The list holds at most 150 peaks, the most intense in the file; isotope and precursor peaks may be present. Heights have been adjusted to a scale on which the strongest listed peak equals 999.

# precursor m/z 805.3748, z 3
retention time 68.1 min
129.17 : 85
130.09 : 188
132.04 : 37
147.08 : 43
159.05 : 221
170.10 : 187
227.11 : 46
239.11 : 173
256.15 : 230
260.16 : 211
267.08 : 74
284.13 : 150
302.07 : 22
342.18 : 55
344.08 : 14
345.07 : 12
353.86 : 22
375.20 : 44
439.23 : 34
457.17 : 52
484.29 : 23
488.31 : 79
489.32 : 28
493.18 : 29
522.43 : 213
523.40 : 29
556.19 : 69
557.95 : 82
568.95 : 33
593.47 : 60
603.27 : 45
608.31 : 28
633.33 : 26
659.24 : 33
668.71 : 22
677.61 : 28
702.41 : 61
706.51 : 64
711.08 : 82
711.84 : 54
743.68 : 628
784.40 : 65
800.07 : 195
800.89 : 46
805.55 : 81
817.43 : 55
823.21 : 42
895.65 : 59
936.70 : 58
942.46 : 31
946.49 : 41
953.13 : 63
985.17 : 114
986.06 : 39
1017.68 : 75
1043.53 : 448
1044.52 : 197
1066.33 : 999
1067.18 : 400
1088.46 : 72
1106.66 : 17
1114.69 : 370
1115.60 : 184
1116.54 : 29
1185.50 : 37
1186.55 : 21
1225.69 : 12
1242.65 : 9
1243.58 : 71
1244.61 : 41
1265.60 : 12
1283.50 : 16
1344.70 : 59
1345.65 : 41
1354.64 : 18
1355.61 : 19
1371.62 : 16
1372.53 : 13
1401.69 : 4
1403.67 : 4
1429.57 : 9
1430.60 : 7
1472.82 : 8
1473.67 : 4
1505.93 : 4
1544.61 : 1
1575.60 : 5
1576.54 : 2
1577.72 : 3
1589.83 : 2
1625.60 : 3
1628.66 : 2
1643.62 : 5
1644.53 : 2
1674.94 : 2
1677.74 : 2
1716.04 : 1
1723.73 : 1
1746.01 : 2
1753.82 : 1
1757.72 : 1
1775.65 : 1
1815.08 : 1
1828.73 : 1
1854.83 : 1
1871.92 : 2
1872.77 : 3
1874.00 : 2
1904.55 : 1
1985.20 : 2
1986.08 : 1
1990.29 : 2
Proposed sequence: WPPEDDVCKTEAPEDVDLDLK (confident, 99%)
Mods: none
Precursor mass error: +1.3 ppm
Explained intensity: 64%
Protein match: LIM domain and actin-binding protein 1 (Lima1, Q9ERG0)
Taxon: Mus musculus
What each peak is:
129.17,y1-18
130.09,y1-17
147.08,y1
159.05,immonium W
256.15,a2
260.16,y2
284.13,b2
375.20,y3
488.31,y4
489.32,y4 M+1
522.43,y9(2+)
557.95,y10(2+)
603.27,y5
702.41,y6
711.08,y19(3+)
743.68,y20(3+)
817.43,y7
895.65,y16(2+)
942.46,b8
946.49,y8
953.13,y17(2+)
1017.68,y18(2+)
1043.53,y9
1044.52,y9 M+1
1066.33,y19(2+)
1114.69,y20(2+)
1243.58,y11
1244.61,y11 M+1
1344.70,y12
1345.65,y12 M+1
1371.62,b12
1372.53,b12 M+1

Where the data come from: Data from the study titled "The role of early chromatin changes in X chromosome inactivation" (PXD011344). The sample was prepared from Mus musculus. Nuclear extracts, anti-FLAG M2 magnetic bead IP, on-bead trypsin/LysC digestion, C18 StageTip desalting; nano-LC on 50 cm C18 column, 100 min gradient, Orbitrap Fusion with HCD fragmentation and ion trap MS2; label-free quantification. Sample details: strain: TX1072 female embryonic stem cell line or derived clone; material: embryonic stem cell nuclear extract; extract: anti-FLAG immunoprecipitation, on-bead digest. Proteins were subjected to digestion with trypsin. Measured on Orbitrap Fusion (HCD). The fragment scans are low resolution (about ±0.5 m/z).